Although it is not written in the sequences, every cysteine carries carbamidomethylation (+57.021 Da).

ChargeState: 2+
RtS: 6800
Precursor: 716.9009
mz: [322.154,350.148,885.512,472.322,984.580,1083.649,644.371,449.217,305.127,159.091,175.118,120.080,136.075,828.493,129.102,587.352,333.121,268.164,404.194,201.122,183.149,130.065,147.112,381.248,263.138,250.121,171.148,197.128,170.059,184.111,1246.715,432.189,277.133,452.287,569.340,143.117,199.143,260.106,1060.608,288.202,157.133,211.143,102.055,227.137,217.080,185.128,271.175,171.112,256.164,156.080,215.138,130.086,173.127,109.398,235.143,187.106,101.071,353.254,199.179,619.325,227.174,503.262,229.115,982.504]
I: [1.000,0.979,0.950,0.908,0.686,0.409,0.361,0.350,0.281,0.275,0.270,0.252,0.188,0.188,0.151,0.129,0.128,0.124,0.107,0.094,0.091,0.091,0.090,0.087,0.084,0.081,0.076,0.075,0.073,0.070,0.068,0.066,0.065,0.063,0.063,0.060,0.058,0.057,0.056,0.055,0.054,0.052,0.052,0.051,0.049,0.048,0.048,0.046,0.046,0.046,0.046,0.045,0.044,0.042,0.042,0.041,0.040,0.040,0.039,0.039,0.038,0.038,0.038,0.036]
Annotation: [(175.118, "y1"), (288.202, "y2"), (472.322, "y4"), (587.352, "y5"), (644.371, "y6"), (828.493, "y8"), (885.512, "y9"), (984.580, "y10"), (1083.649, "y11"), (1246.715, "y12"), (350.148, "b2"), (449.217, "b3"), (271.175, "y2-NH3"), (322.154, "a2"), (143.117, "internal GL-CO"), (157.133, "internal LA-CO"), (171.112, "internal GL"), (171.148, "internal VV-CO"), (185.128, "internal LA"), (199.143, "internal VV"), (199.179, "internal IL-CO"), (227.174, "internal IL"), (235.143, "internal YV-CO"), (256.164, "internal VVG"), (263.138, "internal YV"), (136.075, "immonium Y"), (159.091, "immonium W")]
Call: WYVVGLAGN(deam)AILR (confidence 0.99)
Elemental formula: C68H105N17O17
Theoretical neutral mass: 1431.7874 Da
Mass error: -0.1 ppm
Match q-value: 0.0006
Observed mass: 1431.787 Da

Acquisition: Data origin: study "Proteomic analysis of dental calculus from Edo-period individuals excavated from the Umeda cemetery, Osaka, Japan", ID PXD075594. Derived from Homo sapiens. Recorded for this sample: material: dental calculus (archaeological). Digestion enzyme: trypsin. The fragmentation method was HCD, and the measurements were made on Q Exactive Plus.